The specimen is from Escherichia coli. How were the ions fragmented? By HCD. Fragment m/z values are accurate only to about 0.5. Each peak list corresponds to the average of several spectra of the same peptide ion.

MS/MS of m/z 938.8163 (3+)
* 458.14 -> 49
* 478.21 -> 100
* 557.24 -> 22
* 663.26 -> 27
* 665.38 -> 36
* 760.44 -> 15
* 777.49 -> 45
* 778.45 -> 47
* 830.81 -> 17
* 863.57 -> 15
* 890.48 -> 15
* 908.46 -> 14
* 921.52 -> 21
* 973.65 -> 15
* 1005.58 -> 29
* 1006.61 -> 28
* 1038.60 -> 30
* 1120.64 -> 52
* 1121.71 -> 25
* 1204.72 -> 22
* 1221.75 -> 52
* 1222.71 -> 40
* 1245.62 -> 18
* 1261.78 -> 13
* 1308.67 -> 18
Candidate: STLLHLLGGLDTPTSGDVIFNGQPM(+15.99)SK
Assignment confidence: 0.90
Modifications: oxidation on M25 | Bond coverage: 9 of 26 | Protein's organism: Escherichia coli
Fragment ions: y(4) at 478.21; b(11) at 1120.64; b(12) at 1221.75; b(7) at 778.45; y(7) at 777.49; b(12) 13C at 1222.71; b(6) at 665.38; b(10) at 1005.58; y(6) at 663.26; b(11) 13C at 1121.71; y(12) at 1308.67; b(7)-H2O at 760.44